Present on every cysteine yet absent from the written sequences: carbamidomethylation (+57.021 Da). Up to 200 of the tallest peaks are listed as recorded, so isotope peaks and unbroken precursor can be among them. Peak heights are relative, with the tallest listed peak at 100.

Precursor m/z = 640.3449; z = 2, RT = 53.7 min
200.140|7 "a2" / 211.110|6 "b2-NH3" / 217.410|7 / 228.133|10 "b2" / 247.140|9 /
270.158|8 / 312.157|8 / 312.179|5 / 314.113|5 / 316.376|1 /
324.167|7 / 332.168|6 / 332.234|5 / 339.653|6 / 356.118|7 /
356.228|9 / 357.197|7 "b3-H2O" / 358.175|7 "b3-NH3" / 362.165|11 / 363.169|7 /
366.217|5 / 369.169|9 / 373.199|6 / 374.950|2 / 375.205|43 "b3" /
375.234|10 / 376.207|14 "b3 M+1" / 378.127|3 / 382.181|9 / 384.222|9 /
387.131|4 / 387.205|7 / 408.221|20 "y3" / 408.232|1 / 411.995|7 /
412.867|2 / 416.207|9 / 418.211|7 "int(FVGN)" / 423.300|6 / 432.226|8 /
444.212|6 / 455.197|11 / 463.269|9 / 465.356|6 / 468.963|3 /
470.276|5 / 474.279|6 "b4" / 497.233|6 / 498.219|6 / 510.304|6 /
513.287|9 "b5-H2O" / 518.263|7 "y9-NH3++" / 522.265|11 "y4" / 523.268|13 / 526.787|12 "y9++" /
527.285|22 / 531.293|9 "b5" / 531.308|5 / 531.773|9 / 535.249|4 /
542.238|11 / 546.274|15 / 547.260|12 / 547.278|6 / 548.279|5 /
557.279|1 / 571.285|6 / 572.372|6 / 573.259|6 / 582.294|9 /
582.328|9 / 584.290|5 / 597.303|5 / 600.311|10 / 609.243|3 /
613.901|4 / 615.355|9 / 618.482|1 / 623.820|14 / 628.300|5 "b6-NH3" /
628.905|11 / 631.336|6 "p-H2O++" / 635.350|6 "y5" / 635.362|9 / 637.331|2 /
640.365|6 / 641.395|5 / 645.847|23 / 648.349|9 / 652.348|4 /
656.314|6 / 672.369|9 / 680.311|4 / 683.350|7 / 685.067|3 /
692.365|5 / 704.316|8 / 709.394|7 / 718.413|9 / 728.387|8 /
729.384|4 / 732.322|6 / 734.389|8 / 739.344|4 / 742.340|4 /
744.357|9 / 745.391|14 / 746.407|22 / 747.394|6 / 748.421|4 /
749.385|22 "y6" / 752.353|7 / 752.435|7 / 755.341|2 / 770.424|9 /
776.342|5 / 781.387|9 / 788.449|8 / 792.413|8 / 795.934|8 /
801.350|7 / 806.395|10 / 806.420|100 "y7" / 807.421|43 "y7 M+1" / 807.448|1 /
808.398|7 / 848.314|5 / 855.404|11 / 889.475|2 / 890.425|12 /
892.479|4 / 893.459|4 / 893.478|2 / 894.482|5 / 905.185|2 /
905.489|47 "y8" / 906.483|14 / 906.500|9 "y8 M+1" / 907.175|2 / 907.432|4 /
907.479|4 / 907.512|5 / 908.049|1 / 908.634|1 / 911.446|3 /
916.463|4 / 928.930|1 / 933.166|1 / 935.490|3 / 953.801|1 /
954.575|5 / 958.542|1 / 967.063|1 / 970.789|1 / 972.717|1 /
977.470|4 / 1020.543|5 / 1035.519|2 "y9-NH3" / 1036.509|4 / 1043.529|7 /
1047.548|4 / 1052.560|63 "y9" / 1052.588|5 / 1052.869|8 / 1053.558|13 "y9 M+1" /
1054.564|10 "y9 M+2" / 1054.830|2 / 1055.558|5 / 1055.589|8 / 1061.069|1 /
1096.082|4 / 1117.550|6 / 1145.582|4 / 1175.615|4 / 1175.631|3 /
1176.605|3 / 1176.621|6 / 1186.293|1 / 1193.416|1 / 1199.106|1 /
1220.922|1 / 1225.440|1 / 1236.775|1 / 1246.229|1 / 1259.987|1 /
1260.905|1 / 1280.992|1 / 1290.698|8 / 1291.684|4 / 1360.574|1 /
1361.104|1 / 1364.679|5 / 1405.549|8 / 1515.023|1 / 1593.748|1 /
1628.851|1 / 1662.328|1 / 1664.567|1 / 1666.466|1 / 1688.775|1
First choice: NLFVGNLNFNK [99%]
Formula: C59H90N16O16
Matched intensity: 34%
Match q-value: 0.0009
From protein: Nucleolin (NCL, P19338)
Position in protein: 308-318
Taxon: Homo sapiens
Observed mass: 1278.675 Da
Termini: one end was not made by the enzyme
Residues the ladder does not order: N1-L2, F9-K11

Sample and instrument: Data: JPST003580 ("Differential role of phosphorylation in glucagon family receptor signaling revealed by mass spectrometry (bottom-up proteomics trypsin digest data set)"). Origin (species): Homo sapiens. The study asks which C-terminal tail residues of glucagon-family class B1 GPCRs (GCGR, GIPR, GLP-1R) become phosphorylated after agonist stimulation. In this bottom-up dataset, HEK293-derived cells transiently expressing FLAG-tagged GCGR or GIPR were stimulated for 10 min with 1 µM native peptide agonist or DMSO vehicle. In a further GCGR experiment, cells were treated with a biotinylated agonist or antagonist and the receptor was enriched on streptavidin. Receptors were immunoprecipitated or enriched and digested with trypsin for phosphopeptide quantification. Sample details: strain: FreeStyle 293-F; material: cells; treatment: vehicle (DMSO); time: 10 min. The enzyme used for digestion was trypsin.